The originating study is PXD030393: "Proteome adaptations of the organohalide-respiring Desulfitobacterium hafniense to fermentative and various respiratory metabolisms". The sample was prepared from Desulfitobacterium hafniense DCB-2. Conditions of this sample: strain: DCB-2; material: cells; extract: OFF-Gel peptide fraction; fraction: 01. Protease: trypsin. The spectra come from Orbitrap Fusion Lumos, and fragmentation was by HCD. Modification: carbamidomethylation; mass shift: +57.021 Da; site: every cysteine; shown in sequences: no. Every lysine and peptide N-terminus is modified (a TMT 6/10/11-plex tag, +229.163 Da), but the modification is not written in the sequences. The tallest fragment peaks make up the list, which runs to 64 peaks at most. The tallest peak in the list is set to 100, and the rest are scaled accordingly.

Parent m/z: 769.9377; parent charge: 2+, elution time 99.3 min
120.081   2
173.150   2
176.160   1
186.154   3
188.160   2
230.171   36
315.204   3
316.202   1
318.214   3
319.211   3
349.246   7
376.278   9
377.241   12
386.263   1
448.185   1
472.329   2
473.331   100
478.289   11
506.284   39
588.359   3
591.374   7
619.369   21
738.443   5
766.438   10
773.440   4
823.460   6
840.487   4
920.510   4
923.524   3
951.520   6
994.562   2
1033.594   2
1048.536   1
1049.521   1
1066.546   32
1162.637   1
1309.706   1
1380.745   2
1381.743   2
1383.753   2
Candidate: FELFGQDPK
Conf.: near certain
Mods: only the fixed ones; Calculated mass: 1537.8546 Da; Intensity explained: 90%; Backbone bonds with an ion: 8 of 8; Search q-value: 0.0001; From protein: Ferritin (Dhaf_2260, B8FST0); Protein's organism: Desulfitobacterium hafniense; Precursor neutral mass: 1537.861 Da; Order not shown by the fragments: none
Peak labels:
imm. F	120.081
cleaved tag	230.171
a_1	349.246
y_1	376.278
b_1	377.241
int FGQD	448.185
y_2	473.331
a_2	478.289
b_2	506.284
y_3	588.359
a_3	591.374
b_3	619.369
a_4	738.443
b_4	766.438
y_5	773.440
b_5	823.460
y_6	920.510
a_6	923.524
b_6	951.520
y_7	1033.594
b_7-H2O	1048.536
b_7-NH3	1049.521
b_7	1066.546
y_8	1162.637